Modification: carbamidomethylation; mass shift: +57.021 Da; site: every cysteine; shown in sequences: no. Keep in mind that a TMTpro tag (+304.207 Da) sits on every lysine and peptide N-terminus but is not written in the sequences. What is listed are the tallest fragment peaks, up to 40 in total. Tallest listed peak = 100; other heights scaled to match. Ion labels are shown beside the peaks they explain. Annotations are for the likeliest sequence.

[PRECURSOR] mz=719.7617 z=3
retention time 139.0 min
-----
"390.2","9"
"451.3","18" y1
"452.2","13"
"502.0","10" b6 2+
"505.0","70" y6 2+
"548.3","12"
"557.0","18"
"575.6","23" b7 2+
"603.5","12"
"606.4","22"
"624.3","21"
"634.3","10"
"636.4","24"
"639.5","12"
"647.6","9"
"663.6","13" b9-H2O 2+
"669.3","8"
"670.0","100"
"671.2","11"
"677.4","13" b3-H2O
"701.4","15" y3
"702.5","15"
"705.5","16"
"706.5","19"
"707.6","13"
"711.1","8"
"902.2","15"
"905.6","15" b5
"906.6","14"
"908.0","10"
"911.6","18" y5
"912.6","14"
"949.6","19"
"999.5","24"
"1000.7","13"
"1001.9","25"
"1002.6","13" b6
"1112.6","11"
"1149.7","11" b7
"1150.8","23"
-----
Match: RFSPIPFPPLSYK, probability 0.95
Mods: only the fixed ones
Calculated monoisotopic mass: 2156.2643 Da
Mass error: -0.5 ppm
Bond coverage: 6 of 12
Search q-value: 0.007
Protein: Pre-mRNA-processing-splicing factor 8 (PRPF8, Q6P2Q9)
Organism: Homo sapiens
Observed mass: 2156.263 Da
Residues the ladder does not order: R1-I5, P9-L10, S11-Y12

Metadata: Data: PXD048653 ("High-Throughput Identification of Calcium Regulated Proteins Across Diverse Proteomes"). The sample is from Homo sapiens. The sample: strain: HEK293T; material: cell lysate, soluble fraction after heating; treatment: thermal gradient 42-62 °C (PISA); fraction: 2. Digestion was done with trypsin. MS instrument: Orbitrap Eclipse | fragmentation: CID. Fragment masses are of low resolution, good to about 0.5 m/z.